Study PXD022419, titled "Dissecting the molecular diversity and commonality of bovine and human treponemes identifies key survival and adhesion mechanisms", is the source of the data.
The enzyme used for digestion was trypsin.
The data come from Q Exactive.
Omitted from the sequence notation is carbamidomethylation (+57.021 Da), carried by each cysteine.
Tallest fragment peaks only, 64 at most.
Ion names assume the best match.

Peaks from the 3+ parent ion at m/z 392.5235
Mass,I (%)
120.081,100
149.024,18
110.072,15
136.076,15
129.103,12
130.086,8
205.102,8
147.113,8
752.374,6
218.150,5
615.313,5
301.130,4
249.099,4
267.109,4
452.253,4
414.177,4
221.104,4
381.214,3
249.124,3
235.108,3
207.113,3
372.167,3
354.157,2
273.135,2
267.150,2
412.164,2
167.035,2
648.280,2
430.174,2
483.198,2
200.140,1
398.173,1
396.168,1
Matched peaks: 147.11 -> y1 +K, 218.15 -> y2 +A, 381.21 -> y3 +Y, 452.25 -> y4 +A, 615.31 -> y5 +Y, 752.37 -> y6 +H, 398.17 -> b6²⁺, 129.10 -> y1-H2O, 130.09 -> y1-NH3, 200.14 -> y2-H2O, 267.15 -> a2, 207.11 -> int(YA-CO), 235.11 -> int(YA), 249.10 -> int(EH-H2O), 267.11 -> int(EH), 273.14 -> int(HY-CO), 301.13 -> int(HY), 372.17 -> int(HYA), 396.17 -> int(FEH-H2O), 412.16 -> int(EHY-H2O), 414.18 -> int(FEH), 430.17 -> int(EHY), 110.07 -> imm(H), 120.08 -> imm(F), 136.08 -> imm(Y)
Leading candidate: FFEHYAYAK (near certain, 99%)
Modified residues: none
Mass error: +3.3 ppm
Explained intensity: 84%
Bonds covered: 6 of 8
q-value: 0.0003
Source protein: Serine/threonine protein kinase (HMPREF9195_01334, A0AA87NMB4)
Observed mass: 1174.549 Da